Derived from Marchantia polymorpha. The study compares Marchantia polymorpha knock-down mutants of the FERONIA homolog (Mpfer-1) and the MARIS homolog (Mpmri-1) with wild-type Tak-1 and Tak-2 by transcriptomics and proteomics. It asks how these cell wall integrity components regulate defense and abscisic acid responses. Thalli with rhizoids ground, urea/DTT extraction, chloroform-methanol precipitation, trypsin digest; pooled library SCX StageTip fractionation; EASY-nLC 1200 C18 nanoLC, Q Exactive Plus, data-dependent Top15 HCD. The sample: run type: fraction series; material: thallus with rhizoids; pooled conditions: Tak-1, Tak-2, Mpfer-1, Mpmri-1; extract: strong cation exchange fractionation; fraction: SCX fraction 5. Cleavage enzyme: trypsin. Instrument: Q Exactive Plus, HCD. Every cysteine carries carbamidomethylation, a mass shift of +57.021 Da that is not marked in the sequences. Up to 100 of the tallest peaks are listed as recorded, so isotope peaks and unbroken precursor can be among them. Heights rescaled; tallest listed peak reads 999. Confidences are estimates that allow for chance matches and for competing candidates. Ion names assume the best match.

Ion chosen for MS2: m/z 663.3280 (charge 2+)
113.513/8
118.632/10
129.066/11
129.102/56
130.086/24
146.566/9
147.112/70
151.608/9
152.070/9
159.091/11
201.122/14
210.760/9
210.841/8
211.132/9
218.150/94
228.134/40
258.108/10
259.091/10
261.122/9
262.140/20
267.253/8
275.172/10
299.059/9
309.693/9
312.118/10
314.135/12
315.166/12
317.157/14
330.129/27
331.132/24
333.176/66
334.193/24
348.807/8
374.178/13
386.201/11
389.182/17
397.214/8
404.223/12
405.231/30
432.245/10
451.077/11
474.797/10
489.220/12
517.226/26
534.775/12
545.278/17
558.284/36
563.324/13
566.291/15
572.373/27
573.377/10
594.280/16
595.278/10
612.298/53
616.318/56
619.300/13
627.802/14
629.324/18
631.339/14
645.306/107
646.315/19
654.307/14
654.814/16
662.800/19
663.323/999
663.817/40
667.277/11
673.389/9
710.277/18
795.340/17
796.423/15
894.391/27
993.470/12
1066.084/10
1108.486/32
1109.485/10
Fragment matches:
* 147.112 = y1 +K
* 218.150 = y2 +A
* 333.176 = y3 +D
* 432.245 = y4 +V
* 796.423 = y7 +HQV
* 534.775 = y10++ +SAN
* 627.802 = y12++ +GE
* 129.066 = b2 +AG
* 258.108 = b3 +E
* 667.277 = b7
* 795.340 = b8 +Q
* 894.391 = b9 +V
* 993.470 = b10 +V
* 1108.486 = b11 +D
* 129.102 = y1-H2O
* 130.086 = y1-NH3
* 201.122 = y2-NH3
* 315.166 = y3-H2O
* 619.300 = y12-NH3++
* 654.307 = p-H2O++
* 654.814 = p-NH3++
* 663.323 = p++
* 1109.485 = b11 isotope
Sequence: AGESANHQVVDAK, probability 99%
Chemical formula: C54H88N18O21
Theoretical neutral mass: 1324.6371 Da
Precursor mass error: +3.2 ppm
Explained intensity: 62%
Bonds covered: 10 of 12
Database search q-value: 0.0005
Observed mass: 1324.641 Da
Stretches of unproven order: S4-N6